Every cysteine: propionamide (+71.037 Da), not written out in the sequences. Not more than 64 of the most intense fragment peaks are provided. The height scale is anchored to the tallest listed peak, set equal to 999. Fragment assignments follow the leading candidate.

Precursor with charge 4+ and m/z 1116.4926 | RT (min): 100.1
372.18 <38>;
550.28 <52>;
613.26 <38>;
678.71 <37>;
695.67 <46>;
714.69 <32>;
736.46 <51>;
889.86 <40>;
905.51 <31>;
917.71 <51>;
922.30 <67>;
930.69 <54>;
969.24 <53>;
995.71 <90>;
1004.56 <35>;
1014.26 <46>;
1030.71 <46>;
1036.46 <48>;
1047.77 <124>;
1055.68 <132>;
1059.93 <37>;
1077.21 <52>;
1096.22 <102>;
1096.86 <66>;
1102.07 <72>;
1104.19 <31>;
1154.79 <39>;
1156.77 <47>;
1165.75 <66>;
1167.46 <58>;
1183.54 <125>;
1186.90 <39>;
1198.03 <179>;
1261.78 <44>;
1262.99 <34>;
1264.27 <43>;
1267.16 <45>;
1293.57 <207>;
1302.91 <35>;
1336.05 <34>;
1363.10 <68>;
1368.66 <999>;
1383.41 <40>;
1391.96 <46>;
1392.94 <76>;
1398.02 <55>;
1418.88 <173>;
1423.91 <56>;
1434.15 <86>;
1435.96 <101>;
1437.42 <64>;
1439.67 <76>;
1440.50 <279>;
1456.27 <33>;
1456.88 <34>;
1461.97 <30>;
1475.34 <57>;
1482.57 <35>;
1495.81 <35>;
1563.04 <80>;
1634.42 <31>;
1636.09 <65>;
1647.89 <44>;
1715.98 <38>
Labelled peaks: 1423.91: y_13, 1156.77: y_21 2+, 1302.91: y_23 2+ +EY, 714.69: b_6, 1096.86: b_10, 1398.02: b_13 +ADD, 930.69: b_17 2+, 1391.96: b_25 2+, 1456.27: b_26 2+ +E
Matches: {"SFRPLLGLPDADDDAFEEYSADVEEEEPEADHPQMGVSQQ": 0.90}
Mods: none
Elemental formula: C191H280N48O74S
Calculated mass: 4461.9343 Da
Precursor error: +1.6 ppm
Explained intensity: 8%
Cleavages seen: 8 of 39
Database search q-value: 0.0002
From protein: Maturin (MTURN, Q8N3F0)
Location: 92-131
Species: Homo sapiens
Neutral mass: 4461.941 Da
Order not fixed by the main ion series: S1-L6, G7-D10, A11-D13, D14-E17, E18-Y19, S20-E25, P28-Q40

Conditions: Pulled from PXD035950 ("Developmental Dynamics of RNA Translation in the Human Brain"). The sample material stems from Homo sapiens. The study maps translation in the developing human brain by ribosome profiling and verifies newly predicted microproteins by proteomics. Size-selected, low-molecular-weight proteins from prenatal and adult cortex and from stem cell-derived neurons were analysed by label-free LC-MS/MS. Conditions of this sample: material: neurons. Digestion of the proteins employed trypsin. Acquisition: CID on LTQ Orbitrap Velos. Expect fragment mass errors of up to 0.5 m/z.